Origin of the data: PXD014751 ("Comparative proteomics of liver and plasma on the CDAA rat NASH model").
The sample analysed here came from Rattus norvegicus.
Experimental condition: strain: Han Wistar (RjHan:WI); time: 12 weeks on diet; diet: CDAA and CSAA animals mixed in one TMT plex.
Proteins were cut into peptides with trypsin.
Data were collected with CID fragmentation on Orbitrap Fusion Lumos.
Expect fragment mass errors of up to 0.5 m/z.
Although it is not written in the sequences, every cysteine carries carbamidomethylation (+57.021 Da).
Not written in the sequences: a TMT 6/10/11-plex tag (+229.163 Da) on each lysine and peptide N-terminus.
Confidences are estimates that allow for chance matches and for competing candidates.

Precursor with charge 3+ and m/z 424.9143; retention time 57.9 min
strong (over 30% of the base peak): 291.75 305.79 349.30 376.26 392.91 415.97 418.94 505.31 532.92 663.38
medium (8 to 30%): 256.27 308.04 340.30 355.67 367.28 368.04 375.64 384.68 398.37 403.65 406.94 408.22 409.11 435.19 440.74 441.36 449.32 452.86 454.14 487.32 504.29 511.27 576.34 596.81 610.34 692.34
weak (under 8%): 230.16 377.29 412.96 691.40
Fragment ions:
m/z 256.27: b3²⁺
m/z 305.79: b4²⁺
m/z 340.30: b5-H2O²⁺
m/z 349.30: b5²⁺
m/z 376.26: y1
m/z 377.29: y1 iso1
m/z 384.68: b6²⁺
m/z 418.94: p-H2O³⁺
m/z 449.32: b7²⁺
m/z 487.32: y2-H2O
m/z 505.31: y2
m/z 511.27: b3
m/z 576.34: y3
m/z 610.34: b4
m/z 663.38: y4
Proposed peptide: SHGVSAEK - secure
Modifications: only the fixed ones
Error: -2.3 ppm
Share of listed intensity explained: 43%
Backbone bonds with an ion: 5 of 7
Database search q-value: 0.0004
From protein: Saccharopine dehydrogenase-like oxidoreductase (Sccpdh, Q6AY30)
Location: 346-353
Organism: Rattus norvegicus
Observed mass: 1271.721 Da
Peptide ends: one end was not made by the enzyme